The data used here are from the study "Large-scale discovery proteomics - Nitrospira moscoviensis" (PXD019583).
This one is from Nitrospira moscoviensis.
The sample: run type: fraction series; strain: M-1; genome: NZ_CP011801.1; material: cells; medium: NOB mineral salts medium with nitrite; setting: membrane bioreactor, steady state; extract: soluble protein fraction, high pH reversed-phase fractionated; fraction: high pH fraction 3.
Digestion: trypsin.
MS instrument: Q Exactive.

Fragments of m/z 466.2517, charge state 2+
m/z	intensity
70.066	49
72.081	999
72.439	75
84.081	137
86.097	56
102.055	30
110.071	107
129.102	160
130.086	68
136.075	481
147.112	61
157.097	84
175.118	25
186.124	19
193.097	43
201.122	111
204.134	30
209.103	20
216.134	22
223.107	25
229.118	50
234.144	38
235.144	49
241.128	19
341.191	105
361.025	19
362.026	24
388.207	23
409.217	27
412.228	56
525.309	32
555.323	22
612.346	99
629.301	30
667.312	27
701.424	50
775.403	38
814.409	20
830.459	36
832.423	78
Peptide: VGYSLAHGK
Probability correct: 0.99
Alternatives: none
Modifications: none
Calculated mass: 930.4923 Da
Precursor error: -3.7 ppm
Matched intensity: 82%
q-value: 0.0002
Organism: Nitrospira moscoviensis
Order not shown by the fragments: none
Identified fragments: V immonium (72.081); K-NH3 immonium (84.081); L/I immonium (86.097); H immonium (110.071); a2 (129.102); y1-NH3 (130.086); Y immonium (136.075); y1 (147.112); b2 (157.097); y2-H2O (186.124); int SL (201.122); y2 (204.134); int AH (209.103); y3 (341.191); y7 2+ (388.207); int SLAH (409.217); y4 (412.228); y5 (525.309); y6 (612.346); y7 (775.403); y8-H2O (814.409); y8 (832.423)